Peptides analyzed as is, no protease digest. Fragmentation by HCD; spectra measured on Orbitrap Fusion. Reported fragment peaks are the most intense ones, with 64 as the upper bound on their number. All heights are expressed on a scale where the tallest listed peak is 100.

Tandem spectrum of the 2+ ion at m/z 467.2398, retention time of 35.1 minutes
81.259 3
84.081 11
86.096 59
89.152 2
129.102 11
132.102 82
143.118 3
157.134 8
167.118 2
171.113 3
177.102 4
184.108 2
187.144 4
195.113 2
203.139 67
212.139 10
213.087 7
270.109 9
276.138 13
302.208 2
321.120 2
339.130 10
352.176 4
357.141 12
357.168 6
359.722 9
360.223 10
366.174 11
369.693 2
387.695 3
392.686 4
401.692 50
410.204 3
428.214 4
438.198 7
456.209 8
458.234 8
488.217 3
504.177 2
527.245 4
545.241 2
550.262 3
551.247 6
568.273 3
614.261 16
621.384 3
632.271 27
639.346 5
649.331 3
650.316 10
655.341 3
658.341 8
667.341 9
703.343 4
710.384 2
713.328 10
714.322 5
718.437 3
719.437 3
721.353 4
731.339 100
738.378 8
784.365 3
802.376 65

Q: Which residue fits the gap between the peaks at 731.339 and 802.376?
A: Observed 71.037, residue mass 71.037, matched to alanine (A).

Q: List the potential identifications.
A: KM[+15.9949]PDGSVAL, 0.99

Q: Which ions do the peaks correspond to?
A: [(84.081, "K-NH3 immonium"), (86.096, "L/I immonium"), (132.102, "y1"), (143.118, "VA-CO internal"), (171.113, "VA internal"), (203.139, "y2"), (212.139, "b2-CH4SO"), (213.087, "PD internal"), (270.109, "PDG internal"), (276.138, "b2"), (302.208, "y3"), (357.141, "PDGS internal"), (357.168, "b7-H2O²⁺"), (366.174, "b7²⁺"), (392.686, "b8-H2O²⁺"), (401.692, "b8²⁺"), (456.209, "PDGSV internal"), (458.234, "precursor-H2O²⁺"), (488.217, "b4"), (527.245, "PDGSVA internal"), (545.241, "b5"), (568.273, "b6-CH4SO"), (614.261, "b6-H2O"), (632.271, "b6"), (658.341, "y7"), (667.341, "b7-CH4SO"), (703.343, "a7"), (713.328, "b7-H2O"), (731.339, "b7"), (738.378, "b8-CH4SO"), (784.365, "b8-H2O"), (802.376, "b8")]

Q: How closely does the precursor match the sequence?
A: We calculate m/z 467.2391, so the error is +1.4 ppm.